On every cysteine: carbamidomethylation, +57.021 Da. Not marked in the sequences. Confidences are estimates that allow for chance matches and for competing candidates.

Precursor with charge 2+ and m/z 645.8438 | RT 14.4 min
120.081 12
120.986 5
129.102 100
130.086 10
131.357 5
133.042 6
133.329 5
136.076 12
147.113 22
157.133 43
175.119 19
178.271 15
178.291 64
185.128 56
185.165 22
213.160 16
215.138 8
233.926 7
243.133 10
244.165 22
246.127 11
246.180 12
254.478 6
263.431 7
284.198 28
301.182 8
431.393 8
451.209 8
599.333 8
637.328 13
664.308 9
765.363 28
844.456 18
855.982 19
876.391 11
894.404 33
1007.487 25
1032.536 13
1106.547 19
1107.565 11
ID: AIVLETSESDVK, confident, 99%
Modifications: none | Molecular formula: C55H95N13O22 | Mass error: +1.2 ppm | Share of listed intensity explained: 62% | From protein: Tudor domain-containing protein 1 (Tdrd1, Q99MV1) | Protein positions: 1002-1013 | Precursor neutral mass: 1289.673 Da
What each peak is:
120.081 12 ?
120.986 5 ?
129.102 100 y1-H2O
130.086 10 y1-NH3
131.357 5 ?
133.042 6 ?
133.329 5 ?
136.076 12 ?
147.113 22 y1
157.133 43 a2
175.119 19 ?
178.271 15 ?
178.291 64 ?
185.128 56 b2
185.165 22 int. IV-CO
213.160 16 int. IV
215.138 8 int. LE-CO
233.926 7 ?
243.133 10 int. LE
244.165 22 ?
246.127 11 ?
246.180 12 y2
254.478 6 ?
263.431 7 ?
284.198 28 b3
301.182 8 ?
431.393 8 ?
451.209 8 ?
599.333 8 ?
637.328 13 prec-NH3^2+
664.308 9 y6
765.363 28 y7
844.456 18 ?
855.982 19 ?
876.391 11 y8-H2O
894.404 33 y8
1007.487 25 y9
1032.536 13 ?
1106.547 19 y10
1107.565 11 ?

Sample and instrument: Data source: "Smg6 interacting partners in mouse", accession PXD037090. This one is from Mus musculus. Sample details: material: chromatoid body from testis; genotype: control (Smg6 floxed, Ngn3-Cre negative); extract: DDX4 immunoprecipitation (chromatoid body isolation). Proteolysis was carried out with trypsin. Instrument used: LTQ Orbitrap Elite. Fragmentation used: HCD.